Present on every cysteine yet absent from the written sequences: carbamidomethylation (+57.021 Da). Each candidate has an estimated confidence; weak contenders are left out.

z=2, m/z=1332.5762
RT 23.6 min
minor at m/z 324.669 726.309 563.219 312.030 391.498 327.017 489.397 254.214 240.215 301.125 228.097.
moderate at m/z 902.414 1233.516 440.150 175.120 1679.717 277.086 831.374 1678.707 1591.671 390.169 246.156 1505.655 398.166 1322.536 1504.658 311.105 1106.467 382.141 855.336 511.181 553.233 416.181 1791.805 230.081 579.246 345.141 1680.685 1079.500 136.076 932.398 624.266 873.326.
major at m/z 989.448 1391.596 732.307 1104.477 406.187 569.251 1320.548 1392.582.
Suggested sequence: SSSTAYM[Oxidation]QLSSLASEDSAVYYCAR as its M+1 isotope
Estimated probability: 80%
Could also be: SSSTAYMDLSSLTSEDSAVYYCAR (confidence 5%)
Different peptides fit this precursor.
Observed mass: 2663.138 Da (M+1 peak)
Annotation (first sequence):
y1 175.12
y2 246.16
y3 406.19
y4 569.25
y5 732.31
y6 831.37
y7 902.41
y8 989.45
y9 1104.48
y10 1233.52
y11 1320.55
y12 1391.60
y13 1504.66
y15 1678.71
y16 1791.81
y19-H2O^2 1106.47
b4-H2O 345.14
b5-H2O 416.18
b6-H2O 579.25
internal YM[Oxidation] 311.11
internal AYM[Oxidation] 382.14
Y immonium 136.08
y13 13C 1505.66
y15 13C 1679.72

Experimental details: The digesting enzyme was trypsin. The fragmentation method was HCD, and the measurements were made on Q Exactive HF.